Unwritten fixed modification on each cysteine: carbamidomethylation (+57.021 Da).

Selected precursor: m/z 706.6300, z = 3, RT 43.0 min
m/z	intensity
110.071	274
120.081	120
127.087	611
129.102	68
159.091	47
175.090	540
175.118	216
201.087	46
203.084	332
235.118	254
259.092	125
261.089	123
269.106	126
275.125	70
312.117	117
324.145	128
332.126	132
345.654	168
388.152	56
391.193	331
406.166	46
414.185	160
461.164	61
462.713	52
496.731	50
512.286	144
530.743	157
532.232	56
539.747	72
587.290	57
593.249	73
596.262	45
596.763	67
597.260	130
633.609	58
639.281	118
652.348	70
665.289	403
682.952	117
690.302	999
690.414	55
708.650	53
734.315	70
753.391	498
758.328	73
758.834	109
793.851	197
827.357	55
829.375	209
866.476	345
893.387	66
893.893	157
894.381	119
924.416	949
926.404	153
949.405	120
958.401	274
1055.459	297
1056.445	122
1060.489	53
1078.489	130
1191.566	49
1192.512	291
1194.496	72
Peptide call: AMEEAAWHHMPHPSDSER
Confidence: 90%
Modifications: none | Calculated monoisotopic mass: 2116.8843 Da | Precursor mass error: -7.6 ppm | Explained intensity: 69% | From protein: CCR4-NOT transcription complex subunit 3 (CNOT3, O75175) | Species: Homo sapiens | Measured neutral mass: 2116.868 Da | Order not shown by the fragments: S14-D15, S16-E17
Fragment assignments:
175.118 → y1
391.193 → y3
593.249 → y5
690.302 → y6
345.654 → y6²⁺
827.357 → y7
414.185 → y7²⁺
924.416 → y8
462.713 → y8²⁺
1055.459 → y9
1192.512 → y10
596.763 → y10²⁺
665.289 → y11²⁺
758.328 → y12²⁺
793.851 → y13²⁺
829.375 → y14²⁺
893.893 → y15²⁺
596.262 → y15³⁺
958.401 → y16²⁺
682.952 → y17³⁺
203.084 → b2
332.126 → b3
461.164 → b4
532.232 → b9²⁺
1194.496 → b10
949.405 → y16-H2O²⁺
175.090 → a2
201.087 → int. EA
235.118 → int. PH
259.092 → int. EE
261.089 → int. ME
269.106 → int. HM
275.125 → int. HH
324.145 → int. WH
406.166 → int. HHM
110.071 → imm. H
159.091 → imm. W
758.834 → y12²⁺ 13C

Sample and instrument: Sample source (organism): Homo sapiens. Fragmented using HCD.